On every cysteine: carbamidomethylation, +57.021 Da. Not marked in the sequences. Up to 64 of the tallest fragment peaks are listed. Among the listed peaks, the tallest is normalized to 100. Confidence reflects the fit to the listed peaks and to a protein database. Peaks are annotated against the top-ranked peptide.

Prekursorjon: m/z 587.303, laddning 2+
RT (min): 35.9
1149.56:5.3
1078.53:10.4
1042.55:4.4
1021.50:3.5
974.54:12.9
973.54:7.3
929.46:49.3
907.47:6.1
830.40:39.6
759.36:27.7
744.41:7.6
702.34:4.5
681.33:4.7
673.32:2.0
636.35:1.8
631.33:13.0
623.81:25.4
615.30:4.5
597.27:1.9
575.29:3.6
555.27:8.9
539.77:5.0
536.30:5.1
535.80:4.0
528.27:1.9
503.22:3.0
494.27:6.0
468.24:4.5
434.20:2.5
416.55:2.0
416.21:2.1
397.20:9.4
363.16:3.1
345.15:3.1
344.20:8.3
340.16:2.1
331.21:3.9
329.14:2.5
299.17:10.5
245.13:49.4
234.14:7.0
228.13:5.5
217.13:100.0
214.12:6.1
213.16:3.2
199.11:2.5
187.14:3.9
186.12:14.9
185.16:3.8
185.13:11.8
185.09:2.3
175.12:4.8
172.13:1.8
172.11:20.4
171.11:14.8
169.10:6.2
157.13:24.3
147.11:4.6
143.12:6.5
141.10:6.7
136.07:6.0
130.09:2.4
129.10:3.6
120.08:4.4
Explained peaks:
mz,ion
147.11,y1
234.14,y2
397.20,y3
468.24,y4
555.27,y5
702.34,y6
759.36,y7
830.40,y8
929.46,y9
1042.55,y10
245.13,b2
344.20,b3
129.10,y1-H2O
130.09,y1-NH3
217.13,a2
143.12,int VA-CO
171.11,int VA
185.16,int IV-CO
213.16,int IV
228.13,int VAG
363.16,int AGFS
120.08,imm. F
136.07,imm. Y
First choice: MIVAGFSAYSK, very strong, 99%
Modified residues: none
Molecular formula: C54H84N12O15S
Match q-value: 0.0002
Neutral mass: 1172.591 Da
Stretches of unproven order: none

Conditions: The sample was digested using trypsin. Run on Orbitrap Exploris 480, fragmented with HCD.